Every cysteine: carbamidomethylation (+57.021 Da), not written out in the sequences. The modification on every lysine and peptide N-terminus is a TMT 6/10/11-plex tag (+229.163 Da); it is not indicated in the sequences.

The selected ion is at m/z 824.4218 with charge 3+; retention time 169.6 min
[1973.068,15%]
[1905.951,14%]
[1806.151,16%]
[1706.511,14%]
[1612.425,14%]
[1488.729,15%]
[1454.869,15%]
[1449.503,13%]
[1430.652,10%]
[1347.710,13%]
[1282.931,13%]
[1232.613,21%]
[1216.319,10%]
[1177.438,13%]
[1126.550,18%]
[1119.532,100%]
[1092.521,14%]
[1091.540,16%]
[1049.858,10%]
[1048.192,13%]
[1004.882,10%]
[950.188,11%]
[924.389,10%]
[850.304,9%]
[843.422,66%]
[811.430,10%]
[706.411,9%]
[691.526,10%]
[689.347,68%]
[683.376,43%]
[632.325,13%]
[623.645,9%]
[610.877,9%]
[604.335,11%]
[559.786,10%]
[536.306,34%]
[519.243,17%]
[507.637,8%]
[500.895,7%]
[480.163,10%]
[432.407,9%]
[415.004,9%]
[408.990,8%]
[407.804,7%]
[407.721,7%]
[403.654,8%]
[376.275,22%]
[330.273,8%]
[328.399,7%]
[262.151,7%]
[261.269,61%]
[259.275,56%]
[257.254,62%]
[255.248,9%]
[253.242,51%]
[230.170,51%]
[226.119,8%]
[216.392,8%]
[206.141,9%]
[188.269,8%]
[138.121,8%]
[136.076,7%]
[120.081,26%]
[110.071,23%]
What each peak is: 120.081 (F immonium), 230.170 (tag ion), 376.275 (y1), 519.243 (b2), 536.306 (y2), 604.335 (a3), 632.325 (b3), 683.376 (y3), 689.347 (b4), 811.430 (y4), 843.422 (b6), 1091.540 (a8), 1119.532 (b8), 1126.550 (y7), 1232.613 (b9)
Peptide: ECIGPGFELINNSQFCK
Chance of being right: 99%
Also possible: none found
Modified residues: only the fixed ones | Calculated monoisotopic mass: 2470.2390 Da | Mass error: +1.8 ppm | Share of listed intensity explained: 42% | Bonds covered: 11 of 16 | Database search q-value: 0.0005 | Protein match: Laminin, alpha 3/5 (MGAL_10B077704, A0A8B6G9Q8) | Residues: 1364-1380 | Precursor neutral mass: 2470.244 Da | Order taken from the database: E1-C2, P5-G6, F7-E8, N11-S13

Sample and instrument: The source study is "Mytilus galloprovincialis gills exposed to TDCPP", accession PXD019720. Organism: Mytilus galloprovincialis. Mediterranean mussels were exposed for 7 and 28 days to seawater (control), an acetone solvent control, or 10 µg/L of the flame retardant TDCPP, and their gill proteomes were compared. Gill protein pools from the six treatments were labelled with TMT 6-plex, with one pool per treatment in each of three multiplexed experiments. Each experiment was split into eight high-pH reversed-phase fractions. Sample conditions: run type: fraction series; material: gills; mixed conditions: control, solvent control (acetone) and TDCPP 10 µg/L at 7 and 28 days; extract: high pH reversed-phase peptide fraction; fraction: fraction 6. Digestion enzyme: trypsin. What were the spectra measured on? LTQ Orbitrap Elite.